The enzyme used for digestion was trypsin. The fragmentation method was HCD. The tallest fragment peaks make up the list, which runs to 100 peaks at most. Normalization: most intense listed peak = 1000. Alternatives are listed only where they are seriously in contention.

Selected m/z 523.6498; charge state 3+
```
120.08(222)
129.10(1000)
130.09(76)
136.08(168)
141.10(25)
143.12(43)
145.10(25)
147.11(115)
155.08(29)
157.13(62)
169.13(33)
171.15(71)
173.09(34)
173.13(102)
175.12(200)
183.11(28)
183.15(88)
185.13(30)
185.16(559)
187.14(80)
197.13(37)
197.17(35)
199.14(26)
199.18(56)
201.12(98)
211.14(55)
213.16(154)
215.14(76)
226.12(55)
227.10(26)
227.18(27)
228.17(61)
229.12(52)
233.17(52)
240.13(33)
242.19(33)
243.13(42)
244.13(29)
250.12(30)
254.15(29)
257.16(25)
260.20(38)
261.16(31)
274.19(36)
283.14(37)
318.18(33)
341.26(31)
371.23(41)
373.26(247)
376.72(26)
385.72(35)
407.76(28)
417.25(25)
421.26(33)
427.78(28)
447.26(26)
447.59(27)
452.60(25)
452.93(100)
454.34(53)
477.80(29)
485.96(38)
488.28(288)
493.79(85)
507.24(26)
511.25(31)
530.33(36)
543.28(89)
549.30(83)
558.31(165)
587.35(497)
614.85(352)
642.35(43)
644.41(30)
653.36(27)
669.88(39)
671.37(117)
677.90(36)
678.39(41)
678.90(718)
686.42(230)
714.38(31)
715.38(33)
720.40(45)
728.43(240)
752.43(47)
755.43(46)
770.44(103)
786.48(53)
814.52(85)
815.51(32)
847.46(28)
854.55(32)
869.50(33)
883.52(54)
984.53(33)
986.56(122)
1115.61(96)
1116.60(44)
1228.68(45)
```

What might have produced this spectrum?
* IVKLEGDKVVDVVR - almost certain

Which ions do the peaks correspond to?
y1 at 175.12, y2 at 274.19, y3 at 373.26, y4 at 488.28, y5 at 587.35, y6 at 686.42, y7 at 814.52, y7^2 at 407.76, y9 at 986.56, y9^2 at 493.79, y10 at 1115.61, y10^2 at 558.31, y11 at 1228.68, y11^2 at 614.85, y12^2 at 678.90, y12^3 at 452.93, y13^2 at 728.43, y13^3 at 485.96, b2 at 213.16, b3 at 341.26, b4 at 454.34, b7 at 755.43, b8 at 883.52, y2-17 at 257.16, y10-18^2 at 549.30, y12-18^2 at 669.88, a2 at 185.16, VV-28 internal at 171.15, VV internal at 199.14, LE-28 internal at 215.14, VK internal at 228.17, KL internal at 242.19, LE internal at 243.13, DK internal at 244.13, KLE internal at 371.23